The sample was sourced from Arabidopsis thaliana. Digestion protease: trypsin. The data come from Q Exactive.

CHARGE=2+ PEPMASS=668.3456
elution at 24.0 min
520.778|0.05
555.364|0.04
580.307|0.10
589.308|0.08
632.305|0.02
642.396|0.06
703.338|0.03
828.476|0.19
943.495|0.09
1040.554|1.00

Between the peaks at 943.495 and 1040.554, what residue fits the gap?
The distance between the peaks is 97.059, which fits the residue mass of proline (P), 97.053.

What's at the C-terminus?
It is arginine (R).

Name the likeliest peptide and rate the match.
SAHPDWSPAVIR
P(correct): 0.99

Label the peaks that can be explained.
y5 = 555.36; y6 = 642.40; y7 = 828.48; y8 = 943.50; y9 = 1040.55; y9++ = 520.78; y10++ = 589.31; y10-H2O++ = 580.31

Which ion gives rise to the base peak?
Ion: y9. m/z: 1040.554. Corresponds to the last 9 residues (PDWSPAVIR), charge 1+.

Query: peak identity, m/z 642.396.
The signal at m/z 642.396 corresponds to y6, namely the last 6 residues (SPAVIR), charge 1+.